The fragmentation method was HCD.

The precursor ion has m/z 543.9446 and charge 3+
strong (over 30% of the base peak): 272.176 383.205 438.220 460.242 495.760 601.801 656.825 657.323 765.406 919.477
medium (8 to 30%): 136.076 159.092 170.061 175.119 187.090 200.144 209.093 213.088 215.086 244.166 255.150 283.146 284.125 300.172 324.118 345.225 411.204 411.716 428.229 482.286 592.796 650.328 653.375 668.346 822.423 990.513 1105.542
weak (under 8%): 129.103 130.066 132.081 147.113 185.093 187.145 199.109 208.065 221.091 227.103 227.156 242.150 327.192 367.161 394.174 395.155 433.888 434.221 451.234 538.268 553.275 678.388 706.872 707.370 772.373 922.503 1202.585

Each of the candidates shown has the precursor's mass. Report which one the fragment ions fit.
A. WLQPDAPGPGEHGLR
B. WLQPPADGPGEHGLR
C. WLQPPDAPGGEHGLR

Selected: A, WLQPDAPGPGEHGLR.

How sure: 0.99
Peak labels:
mz,ion
159.09,immonium W
175.12,y1
185.09,int(PD-CO)
213.09,int(PD)
242.15,int(LQ)
272.18,a2
284.13,int(PDA)
300.17,b2
345.23,y3
383.21,y7^2+
411.20,b3-NH3
411.72,y8^2+
428.23,b3
451.23,y9-H2O^2+
460.24,y9^2+
482.29,y4
495.76,y10^2+
538.27,precursor-NH3^3+
553.28,y11^2+
592.80,y12-H2O^2+
601.80,y12^2+
656.83,y13-H2O^2+
657.32,y13-NH3^2+
668.35,y6
765.41,y7
822.42,y8
919.48,y9
990.51,y10
1105.54,y11
1202.59,y12